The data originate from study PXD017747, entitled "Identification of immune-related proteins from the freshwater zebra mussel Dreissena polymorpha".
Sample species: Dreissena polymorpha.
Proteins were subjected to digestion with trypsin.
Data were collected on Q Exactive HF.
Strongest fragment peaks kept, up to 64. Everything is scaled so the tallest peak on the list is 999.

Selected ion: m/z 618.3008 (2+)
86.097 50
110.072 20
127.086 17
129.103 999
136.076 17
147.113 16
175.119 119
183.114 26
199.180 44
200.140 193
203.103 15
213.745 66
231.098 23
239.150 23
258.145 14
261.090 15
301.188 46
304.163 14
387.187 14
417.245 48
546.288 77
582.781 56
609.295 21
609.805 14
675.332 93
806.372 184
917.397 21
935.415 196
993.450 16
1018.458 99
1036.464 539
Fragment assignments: imm(L/I) (86.097) | y1 (175.119) | b2-NH3 (183.114) | b2 (200.140) | int TE-CO (203.103) | int TE (231.098) | int EM (261.090) | b3 (301.188) | y2 (304.163) | y3 (417.245) | y4 (546.288) | y9^2 (582.781) | precursor-H2O^2 (609.295) | y5 (675.332) | y6 (806.372) | y7-H2O (917.397) | y7 (935.415) | y8-H2O (1018.458) | y8 (1036.464)
Possible sequences:
#1 AKTEMEELER 99%
Modifications: none; Formula: C50H86N14O20S; Cleavages seen: 9 of 9; Organism: Dreissena polymorpha; Observed mass: 1234.587 Da